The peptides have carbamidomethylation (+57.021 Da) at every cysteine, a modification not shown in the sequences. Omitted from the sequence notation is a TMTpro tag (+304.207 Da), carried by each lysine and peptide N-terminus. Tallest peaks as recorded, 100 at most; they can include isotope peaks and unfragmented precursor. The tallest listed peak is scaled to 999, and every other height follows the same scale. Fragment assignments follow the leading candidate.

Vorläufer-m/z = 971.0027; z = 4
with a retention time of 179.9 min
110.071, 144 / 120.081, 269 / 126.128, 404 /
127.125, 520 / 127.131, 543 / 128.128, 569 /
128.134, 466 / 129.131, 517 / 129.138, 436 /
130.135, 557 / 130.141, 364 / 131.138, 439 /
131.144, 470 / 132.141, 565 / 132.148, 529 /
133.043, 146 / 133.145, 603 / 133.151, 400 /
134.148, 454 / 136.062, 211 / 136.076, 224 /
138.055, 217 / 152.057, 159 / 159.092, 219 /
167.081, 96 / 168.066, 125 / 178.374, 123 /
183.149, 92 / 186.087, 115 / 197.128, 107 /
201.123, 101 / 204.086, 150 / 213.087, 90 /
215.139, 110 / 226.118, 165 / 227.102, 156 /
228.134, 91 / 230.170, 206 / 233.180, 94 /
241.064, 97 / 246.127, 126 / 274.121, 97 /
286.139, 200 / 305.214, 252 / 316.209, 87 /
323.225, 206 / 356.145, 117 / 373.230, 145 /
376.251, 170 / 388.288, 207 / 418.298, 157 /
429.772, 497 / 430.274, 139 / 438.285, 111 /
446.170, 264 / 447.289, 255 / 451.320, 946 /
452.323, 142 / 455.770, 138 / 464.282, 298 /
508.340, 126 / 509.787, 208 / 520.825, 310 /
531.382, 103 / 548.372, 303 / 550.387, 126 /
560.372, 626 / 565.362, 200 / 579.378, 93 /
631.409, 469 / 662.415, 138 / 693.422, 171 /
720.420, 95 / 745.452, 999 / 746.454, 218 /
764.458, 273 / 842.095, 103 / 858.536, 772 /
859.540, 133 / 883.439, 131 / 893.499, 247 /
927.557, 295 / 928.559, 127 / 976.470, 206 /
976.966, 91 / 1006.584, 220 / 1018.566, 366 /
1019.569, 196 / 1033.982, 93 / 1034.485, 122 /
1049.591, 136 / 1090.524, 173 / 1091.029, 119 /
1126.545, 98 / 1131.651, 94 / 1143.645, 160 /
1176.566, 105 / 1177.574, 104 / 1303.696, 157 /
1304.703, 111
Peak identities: y1 at 451.320, y2 at 565.362, y3 at 693.422, y4 at 764.458, y5 at 893.499, y6 at 1006.584, y7 at 1143.645, y13++ at 883.439, y15++ at 976.470, y16++ at 1033.982, y17++ at 1090.524, y19++ at 1176.566, b1 at 376.251, b2 at 447.289, b3 at 560.372, b4 at 631.409, b5 at 745.452, b6 at 858.536, b7 at 1018.566, b8 at 1131.651, b10 at 1303.696, int. AN at 186.087, int. IT-H2O at 197.128, int. IT at 215.139, int. NL at 228.134, int. LC-CO at 246.127, int. LC at 274.121, int. IGD at 286.139, int. CIGD at 446.170, H immonium at 110.071, C(cam) immonium at 133.043, whole tag at 305.214, reporter ion at 126.128, reporter ion at 127.125, reporter ion at 127.131, reporter ion at 128.128, reporter ion at 128.134, reporter ion at 129.131, reporter ion at 129.138, reporter ion at 130.135, reporter ion at 130.141, reporter ion at 131.138, reporter ion at 131.144, reporter ion at 132.141, reporter ion at 132.148, reporter ion at 133.145, reporter ion at 133.151, reporter ion at 134.148, y1 13C at 452.323, b5 13C at 746.454, b6 13C at 859.540, y15++ 13C at 976.966, b7 13C at 1019.569, y16++ 13C at 1034.485, y17++ 13C at 1091.029, b10 13C at 1304.703
Matches:
1) AAIANLCIGDLITAIDGEDTSSMTHLEAQNK 99%
Modifications: only the fixed ones; Molecular formula: C152[13C]14H276N40[15N]4O57S2; Calculated mass: 3879.9843 Da; Intensity explained: 71%; Species: Mus musculus; Neutral mass: 3879.982 Da; Residues the ladder does not order: G9-D10, T13-A14, G17-E18, D19-T24

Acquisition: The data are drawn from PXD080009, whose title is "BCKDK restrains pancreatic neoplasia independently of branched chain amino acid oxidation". Source species: Mus musculus. Pancreas ground under liquid nitrogen, lysed with SDC, S-trap tryptic digestion, TMTpro 16-plex labelling, Fe-NTA phosphopeptide enrichment, nanoLC Orbitrap Fusion Lumos with FAIMS, DDA hrMS2. Recorded for this sample: material: pancreas tissue; extract: phosphopeptide enrichment (Fe-NTA). Protease: trypsin. Data were collected with HCD fragmentation on Orbitrap Fusion Lumos.